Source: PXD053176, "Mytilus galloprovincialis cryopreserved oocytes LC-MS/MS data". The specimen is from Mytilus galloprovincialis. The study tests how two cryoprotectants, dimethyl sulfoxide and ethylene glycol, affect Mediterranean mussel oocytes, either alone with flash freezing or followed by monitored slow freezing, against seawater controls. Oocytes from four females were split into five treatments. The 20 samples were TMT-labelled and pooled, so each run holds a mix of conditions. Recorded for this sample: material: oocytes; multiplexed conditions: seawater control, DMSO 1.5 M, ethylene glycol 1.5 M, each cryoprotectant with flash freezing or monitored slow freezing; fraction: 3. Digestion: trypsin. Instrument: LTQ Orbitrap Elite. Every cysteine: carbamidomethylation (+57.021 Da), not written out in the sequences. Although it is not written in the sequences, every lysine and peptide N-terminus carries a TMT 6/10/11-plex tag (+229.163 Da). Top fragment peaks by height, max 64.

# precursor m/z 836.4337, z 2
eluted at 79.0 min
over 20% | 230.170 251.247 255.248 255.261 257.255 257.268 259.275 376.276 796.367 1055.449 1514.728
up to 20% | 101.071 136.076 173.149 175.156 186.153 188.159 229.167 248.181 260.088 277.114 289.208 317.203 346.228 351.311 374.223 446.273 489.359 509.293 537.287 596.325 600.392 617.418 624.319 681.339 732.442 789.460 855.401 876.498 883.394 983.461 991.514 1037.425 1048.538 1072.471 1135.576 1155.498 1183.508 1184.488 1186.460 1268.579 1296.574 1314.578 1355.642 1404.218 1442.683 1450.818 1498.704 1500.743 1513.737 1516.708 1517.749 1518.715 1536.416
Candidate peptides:
- SGYSGDSGDQLK - near certain, 99%
PTMs: only the fixed ones | Intensity explained: 39% | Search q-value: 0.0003 | Precursor neutral mass: 1670.853 Da | Order not shown by the fragments: none
Peak assignments: y1 +K (376.276), y2 +L (489.359), y3 +Q (617.418), y4 +D (732.442), y5 +G (789.460), y6 +S (876.498), y7 +D (991.514), y8 +G (1048.538), y9 +S (1135.576), b1 +S (317.203), b2 +G (374.223), b3 +Y (537.287), b4 +S (624.319), b5 +G (681.339), b6 +D (796.367), b7 +S (883.394), b9 +GD (1055.449), b10 +Q (1183.508), b11 +L (1296.574), y3-NH3 (600.392), b9-H2O (1037.425), a1 (289.208), a2 (346.228), a3 (509.293), a4 (596.325), a7 (855.401), int SGD (260.088), Q immonium (101.071), Y immonium (136.076), intact tag (230.170)